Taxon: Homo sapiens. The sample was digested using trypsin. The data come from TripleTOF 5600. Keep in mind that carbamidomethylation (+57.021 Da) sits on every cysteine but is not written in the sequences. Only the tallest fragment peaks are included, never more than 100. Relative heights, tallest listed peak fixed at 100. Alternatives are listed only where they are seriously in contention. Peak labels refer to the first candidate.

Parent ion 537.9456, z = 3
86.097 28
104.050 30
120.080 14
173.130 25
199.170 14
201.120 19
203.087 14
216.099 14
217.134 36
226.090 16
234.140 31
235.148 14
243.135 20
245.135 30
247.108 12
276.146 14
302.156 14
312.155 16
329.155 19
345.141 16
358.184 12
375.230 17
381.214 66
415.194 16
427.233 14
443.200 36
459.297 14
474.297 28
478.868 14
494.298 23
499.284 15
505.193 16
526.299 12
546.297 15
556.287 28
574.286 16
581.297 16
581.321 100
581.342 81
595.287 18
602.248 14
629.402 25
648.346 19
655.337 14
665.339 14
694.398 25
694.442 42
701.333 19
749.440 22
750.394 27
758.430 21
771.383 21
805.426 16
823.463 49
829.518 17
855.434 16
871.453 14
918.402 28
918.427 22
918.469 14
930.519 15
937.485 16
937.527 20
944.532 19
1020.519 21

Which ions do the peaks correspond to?
m/z 381.214: y3 +FSK
m/z 494.298: y4 +L
m/z 581.321: y5 +S
m/z 823.463: y7 +EL
m/z 937.485: y8 +N
m/z 245.135: b2 +ML
m/z 574.286: b5 +ESI
m/z 918.427: b8 +TNE
m/z 1020.519: y9-H2O
m/z 443.200: b4-H2O
m/z 556.287: b5-H2O
m/z 771.383: b7-H2O
m/z 217.134: a2
m/z 546.297: a5
m/z 345.141: internal TNE
m/z 86.097: Imm-L/I
m/z 104.050: Imm-M
m/z 120.080: Imm-F

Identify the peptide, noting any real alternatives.
#1 MLESITNELSLFSK - probable

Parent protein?
Enhancer of mRNA-decapping protein 3 (EDC3, Q96F86), residues 374 to 387.

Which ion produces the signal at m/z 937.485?
The peak at m/z 937.485 is assigned to y8, which represents the last 8 residues (NELSLFSK), charge 1+.